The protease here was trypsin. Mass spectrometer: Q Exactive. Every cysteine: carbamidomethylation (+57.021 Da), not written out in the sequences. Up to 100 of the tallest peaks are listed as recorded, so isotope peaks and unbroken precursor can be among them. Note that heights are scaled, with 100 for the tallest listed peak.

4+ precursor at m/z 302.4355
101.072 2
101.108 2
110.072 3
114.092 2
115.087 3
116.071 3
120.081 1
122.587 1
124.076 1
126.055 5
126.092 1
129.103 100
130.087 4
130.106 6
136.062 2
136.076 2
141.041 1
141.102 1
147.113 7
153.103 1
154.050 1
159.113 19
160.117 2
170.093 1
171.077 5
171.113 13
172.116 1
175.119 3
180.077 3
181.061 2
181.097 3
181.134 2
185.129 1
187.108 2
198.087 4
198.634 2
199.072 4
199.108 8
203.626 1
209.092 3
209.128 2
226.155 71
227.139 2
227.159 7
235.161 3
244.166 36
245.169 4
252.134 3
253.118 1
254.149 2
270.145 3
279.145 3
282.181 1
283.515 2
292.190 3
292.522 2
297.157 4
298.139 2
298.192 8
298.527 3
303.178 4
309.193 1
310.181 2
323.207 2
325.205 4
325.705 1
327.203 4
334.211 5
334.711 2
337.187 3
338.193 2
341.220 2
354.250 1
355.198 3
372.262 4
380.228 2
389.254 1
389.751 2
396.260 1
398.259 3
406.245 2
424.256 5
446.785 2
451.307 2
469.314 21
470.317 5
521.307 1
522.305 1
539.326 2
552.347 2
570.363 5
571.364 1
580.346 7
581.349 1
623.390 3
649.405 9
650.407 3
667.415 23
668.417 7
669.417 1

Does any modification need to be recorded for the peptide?
No, none to report.

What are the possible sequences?
QSVPKPTPKPK
Est. probability: 99%
Alternatives: n/a

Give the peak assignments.
101.072 a1, 101.108 immonium K, 122.587 y2(2+), 129.103 y1-H2O, 130.087 y1-NH3, 130.106 y1-H2O+i, 147.113 y1, 198.087 b2-H2O, 199.072 b2-NH3, 226.155 y2-H2O, 227.139 y2-NH3, 227.159 y2-H2O+i, 235.161 y4(2+), 244.166 y2, 245.169 y2+i, 297.157 b3-H2O, 298.139 b3-NH3, 298.192 y8(3+), 298.527 y8(3+)+i, 309.193 int. KPT-H2O, 310.181 b6-H2O(2+), 323.207 int. PKP, 325.205 y6-H2O(2+), 325.705 y6-H2O(2+)+i, 327.203 int. KPT, 334.211 y6(2+), 334.711 y6(2+)+i, 354.250 y3-H2O, 372.262 y3, 389.254 y7-H2O(2+), 398.259 y7(2+), 424.256 int. PKPT, 446.785 y8(2+), 451.307 y4-H2O, 469.314 y4, 470.317 y4+i, 521.307 int. PKPTP, 522.305 b5-H2O, 552.347 y5-H2O, 570.363 y5, 571.364 y5+i, 649.405 y6-H2O, 650.407 y6-H2O+i, 667.415 y6, 668.417 y6+i, 669.417 y6+2i

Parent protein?
RNA polymerase II degradation factor 1 (NCU07282, Q7S985), residues 241 to 251.